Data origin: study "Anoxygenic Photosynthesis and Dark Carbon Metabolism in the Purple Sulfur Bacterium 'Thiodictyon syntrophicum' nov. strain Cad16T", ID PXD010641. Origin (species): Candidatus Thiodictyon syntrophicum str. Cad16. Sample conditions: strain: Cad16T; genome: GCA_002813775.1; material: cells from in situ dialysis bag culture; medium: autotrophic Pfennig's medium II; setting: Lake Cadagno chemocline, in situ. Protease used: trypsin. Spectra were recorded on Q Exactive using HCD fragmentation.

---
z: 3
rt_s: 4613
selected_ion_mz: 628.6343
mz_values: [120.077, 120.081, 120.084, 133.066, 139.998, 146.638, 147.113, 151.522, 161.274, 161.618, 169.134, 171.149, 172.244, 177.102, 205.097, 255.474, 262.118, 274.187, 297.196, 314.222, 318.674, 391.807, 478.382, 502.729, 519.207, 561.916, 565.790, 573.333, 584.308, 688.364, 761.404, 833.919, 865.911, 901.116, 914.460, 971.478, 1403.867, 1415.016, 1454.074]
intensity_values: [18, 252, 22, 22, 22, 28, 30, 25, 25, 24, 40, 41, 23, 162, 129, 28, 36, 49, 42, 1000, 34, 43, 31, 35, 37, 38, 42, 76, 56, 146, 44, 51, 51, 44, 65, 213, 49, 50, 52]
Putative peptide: GFGFVDMPNGTEAETAIK
Conf.: 0.90
Not ruled out: -
Calculated monoisotopic mass: 1882.8771 Da | Explained intensity: 22% | Cleavages seen: 5 of 17 | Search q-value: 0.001 | From protein: RNA-binding protein (THSYN_23525, A0A2K8UDF2) | Protein's organism: Candidatus Thiodictyon | Precursor neutral mass: 1882.881 Da | Residues the ladder does not order: G1-F2, F4-M7, P8-T11, E12-I17
Peak identities:
  120.081 F immonium
  147.113 y1
  177.102 a2
  205.097 b2
  262.118 b3
  565.790 y11^2+
  761.404 y7
Probable second peptide in the scan: VVNVASFPVGPEDAVEVR, 3+, precursor 628.67. Ions: y2 274.187, y5 573.333, y6 688.364, y8 914.460, y9 971.478